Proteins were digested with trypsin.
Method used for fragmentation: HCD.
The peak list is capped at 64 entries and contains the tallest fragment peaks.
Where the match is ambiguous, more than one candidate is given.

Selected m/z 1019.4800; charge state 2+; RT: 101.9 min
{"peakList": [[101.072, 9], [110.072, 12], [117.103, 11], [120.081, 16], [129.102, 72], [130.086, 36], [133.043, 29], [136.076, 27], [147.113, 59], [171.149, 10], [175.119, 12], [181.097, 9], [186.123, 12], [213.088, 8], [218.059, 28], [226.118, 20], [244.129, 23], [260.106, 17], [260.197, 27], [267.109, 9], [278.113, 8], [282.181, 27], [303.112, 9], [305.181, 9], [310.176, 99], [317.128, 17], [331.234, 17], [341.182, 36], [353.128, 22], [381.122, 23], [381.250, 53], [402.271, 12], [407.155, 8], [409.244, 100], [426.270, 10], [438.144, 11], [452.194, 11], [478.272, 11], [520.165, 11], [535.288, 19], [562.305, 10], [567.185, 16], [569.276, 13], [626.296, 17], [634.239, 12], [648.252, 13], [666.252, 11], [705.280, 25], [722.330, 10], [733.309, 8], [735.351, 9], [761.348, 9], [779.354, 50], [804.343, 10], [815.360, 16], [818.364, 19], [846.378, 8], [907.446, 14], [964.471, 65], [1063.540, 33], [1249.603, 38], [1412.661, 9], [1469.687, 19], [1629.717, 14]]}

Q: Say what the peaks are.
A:
y1: 147.113
y2: 260.197
y3: 331.234
y4: 402.271
y5: 562.305
y6: 722.330
y7: 779.354
y8: 907.446
y9: 964.471
y10: 1063.540
y12: 1249.603
y13: 1412.661
y14: 1469.687
y14++: 735.351
y15: 1629.717
y15++: 815.360
b3: 310.176
b4: 409.244
b5: 569.276
b6: 626.296
b8: 846.378
y1-H2O: 129.102
y1-NH3: 130.086
a3: 282.181
a4: 381.250
GK internal: 186.123
C(cam)G internal: 218.059
VC(cam) internal: 260.106
GYG internal: 278.113
C(cam)AA internal: 303.112
VC(cam)G internal: 317.128
C(cam)GY internal: 381.122
GYGE internal: 407.155
C(cam)GYG internal: 438.144
immonium Q: 101.072
immonium C(cam): 133.043
immonium Y: 136.076

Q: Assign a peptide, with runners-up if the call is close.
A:
1. (pyro)-QVVVC(cam)GYGEVGKGC(cam)C(cam)AALK - almost certain, 99%

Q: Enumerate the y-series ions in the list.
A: y1, y2, y3, y4, y5, y6, y7, y8, y9, y10, y12, y13, y14 and y15.

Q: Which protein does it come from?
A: S-adenosylhomocysteine hydrolase-like protein 1 (AHCYL1, O43865), residues 313 to 331; the same sequence is also encoded elsewhere (other genes: 1).

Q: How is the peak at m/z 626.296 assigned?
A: m/z 626.296 represents b6, namely the first 6 residues (QVVVCG), charge 1+.